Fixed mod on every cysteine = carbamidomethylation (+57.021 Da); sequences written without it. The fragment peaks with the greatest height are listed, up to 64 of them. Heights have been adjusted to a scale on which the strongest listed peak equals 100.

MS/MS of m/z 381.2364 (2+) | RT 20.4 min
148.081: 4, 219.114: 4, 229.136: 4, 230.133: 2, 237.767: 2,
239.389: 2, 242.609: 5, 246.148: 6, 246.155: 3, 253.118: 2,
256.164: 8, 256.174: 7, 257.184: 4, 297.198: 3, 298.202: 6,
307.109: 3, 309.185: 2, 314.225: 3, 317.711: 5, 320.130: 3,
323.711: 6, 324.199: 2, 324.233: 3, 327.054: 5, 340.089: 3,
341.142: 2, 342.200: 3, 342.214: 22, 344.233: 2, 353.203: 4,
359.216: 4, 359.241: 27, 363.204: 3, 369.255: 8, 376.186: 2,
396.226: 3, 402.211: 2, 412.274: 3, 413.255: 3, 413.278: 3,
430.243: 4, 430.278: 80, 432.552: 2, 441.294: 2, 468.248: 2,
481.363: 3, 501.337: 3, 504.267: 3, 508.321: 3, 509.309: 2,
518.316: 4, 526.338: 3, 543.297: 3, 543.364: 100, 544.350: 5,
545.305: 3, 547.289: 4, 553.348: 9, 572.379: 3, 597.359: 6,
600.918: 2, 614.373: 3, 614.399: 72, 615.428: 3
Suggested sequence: FALALAR [99%]
Theoretical neutral mass: 760.4596 Da
Explained intensity: 63%
Bond coverage: 5 of 6
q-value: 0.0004
Order not fixed by the main ion series: A6-R7
Ions assigned: y5 (543.364), y4 (430.278), y6 (614.399), y3 (359.241), y3-NH3 (342.214), internal ALA (256.164), b2 (219.114), y4-NH3 (413.255), y5-NH3 (526.338), y2 (246.155)

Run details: Peptides were generated by digestion with trypsin. The experiment used timsTOF Pro as its mass spectrometer.